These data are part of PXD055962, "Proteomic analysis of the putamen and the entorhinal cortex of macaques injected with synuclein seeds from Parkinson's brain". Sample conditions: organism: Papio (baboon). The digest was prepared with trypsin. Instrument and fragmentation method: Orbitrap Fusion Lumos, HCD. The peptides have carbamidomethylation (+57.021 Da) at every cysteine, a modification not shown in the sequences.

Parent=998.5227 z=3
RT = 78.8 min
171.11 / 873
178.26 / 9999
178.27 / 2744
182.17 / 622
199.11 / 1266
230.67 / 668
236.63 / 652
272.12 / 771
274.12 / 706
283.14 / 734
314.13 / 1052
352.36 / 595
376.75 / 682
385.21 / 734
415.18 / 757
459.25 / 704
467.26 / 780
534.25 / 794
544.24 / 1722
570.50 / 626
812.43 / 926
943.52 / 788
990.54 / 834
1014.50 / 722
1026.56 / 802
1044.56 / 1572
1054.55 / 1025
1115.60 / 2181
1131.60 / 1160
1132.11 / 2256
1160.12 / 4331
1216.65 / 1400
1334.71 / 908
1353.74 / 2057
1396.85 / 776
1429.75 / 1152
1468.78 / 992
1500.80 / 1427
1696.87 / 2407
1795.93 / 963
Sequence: TPESFLGPNAALVDLDSLVSRPGPTPSGAK
Conf.: high
Modified residues: none
Molecular formula: C132H213N35O44
Explained intensity: 46%
Observed mass: 2992.546 Da
Peak identities:
* 171.11 = a2+
* 199.11 = b2+
* 283.14 = internal PNA
* 314.13 = internal PES
* 415.18 = b4+
* 459.25 = y5+
* 467.26 = internal PNAAL
* 544.24 = b5-H2O+
* 990.54 = y20++
* 1014.50 = b10+
* 1054.55 = y11+
* 1131.60 = y23++
* 1132.11 = y23++ 13C
* 1160.12 = y24++
* 1216.65 = y25++
* 1353.74 = y14+
* 1468.78 = y15+
* 1696.87 = y17+
* 1795.93 = y18+